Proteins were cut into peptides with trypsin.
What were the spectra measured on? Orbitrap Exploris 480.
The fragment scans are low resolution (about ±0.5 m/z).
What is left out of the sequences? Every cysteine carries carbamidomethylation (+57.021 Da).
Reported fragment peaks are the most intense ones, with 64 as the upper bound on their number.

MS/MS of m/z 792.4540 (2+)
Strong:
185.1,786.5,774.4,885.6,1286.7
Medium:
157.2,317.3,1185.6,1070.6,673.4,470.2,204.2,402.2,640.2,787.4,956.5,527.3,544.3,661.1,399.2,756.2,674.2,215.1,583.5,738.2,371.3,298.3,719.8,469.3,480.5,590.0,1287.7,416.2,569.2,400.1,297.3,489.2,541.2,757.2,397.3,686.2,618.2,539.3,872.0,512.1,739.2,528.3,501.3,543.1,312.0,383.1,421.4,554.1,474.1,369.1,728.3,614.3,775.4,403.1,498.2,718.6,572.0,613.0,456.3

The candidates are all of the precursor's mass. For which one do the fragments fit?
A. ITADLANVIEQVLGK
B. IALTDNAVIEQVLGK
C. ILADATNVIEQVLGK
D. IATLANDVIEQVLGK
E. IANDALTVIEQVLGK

Best fit: B
Count of matched b and y ions: 9 for A, 14 for B, 9 for C, 12 for D and 8 for E.

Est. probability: 99%
Fragment matches: a2 = 157.2, b2 = 185.1, y2 = 204.2, b3 = 298.3, y3 = 317.3, a4 = 371.3, b4 = 399.2, y4 = 416.2, y5-NH3 or y10-H2O²⁺ = 527.3, y5 = 544.3, y6 = 673.4, y7 = 786.5, y7 13C = 787.4, y8 = 885.6, y9 = 956.5, y10 = 1070.6, y11 = 1185.6, y12 = 1286.7, y12 13C = 1287.7